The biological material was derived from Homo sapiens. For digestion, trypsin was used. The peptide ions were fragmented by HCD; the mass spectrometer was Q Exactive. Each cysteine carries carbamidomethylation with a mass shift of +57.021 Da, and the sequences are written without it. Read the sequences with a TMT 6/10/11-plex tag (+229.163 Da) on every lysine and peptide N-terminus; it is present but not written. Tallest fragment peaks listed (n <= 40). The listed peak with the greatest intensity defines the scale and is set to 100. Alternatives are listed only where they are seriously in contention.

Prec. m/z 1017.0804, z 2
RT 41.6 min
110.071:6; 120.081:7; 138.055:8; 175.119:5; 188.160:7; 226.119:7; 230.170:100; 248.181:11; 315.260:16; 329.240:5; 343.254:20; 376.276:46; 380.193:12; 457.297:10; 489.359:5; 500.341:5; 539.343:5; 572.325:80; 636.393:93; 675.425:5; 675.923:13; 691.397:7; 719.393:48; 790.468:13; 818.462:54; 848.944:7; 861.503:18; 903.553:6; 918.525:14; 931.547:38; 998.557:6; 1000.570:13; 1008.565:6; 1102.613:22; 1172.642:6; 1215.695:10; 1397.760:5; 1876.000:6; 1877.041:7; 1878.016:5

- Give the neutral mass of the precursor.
  Computed: 2032.146 Da. Method: (m/z − 1.00728) × 2.

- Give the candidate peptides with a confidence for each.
  INDFVLSPGPQPYK (prob. 99%)

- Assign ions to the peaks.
  y(1) = 376.276; y(2) = 539.343; y(3) = 636.393; y(5) = 861.503; y(6) = 918.525; y(8) = 1102.613; y(9) = 1215.695; b(1) = 343.254; b(2) = 457.297; b(3) = 572.325; b(4) = 719.393; b(5) = 818.462; b(6) = 931.547; b(9) = 1172.642; b(11) = 1397.760; y(7)-NH3 = 998.557; b(7)-H2O = 1000.570; a(1) = 315.260; a(4) = 691.397; a(5) = 790.468; a(6) = 903.553; p-NH3++ = 1008.565; internal PQ = 226.119; internal PGPQ = 380.193; immonium F = 120.081; whole tag = 230.170

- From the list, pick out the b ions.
  b1, b2, b3, b4, b5, b6, b9 and b11.

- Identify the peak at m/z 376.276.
  That's y(1) at m/z 376.276, in other words the last residue (K), charge 1+.

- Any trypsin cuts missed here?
  Missed sites: 0.

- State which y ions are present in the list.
  y1, y2, y3, y5, y6, y8 and y9.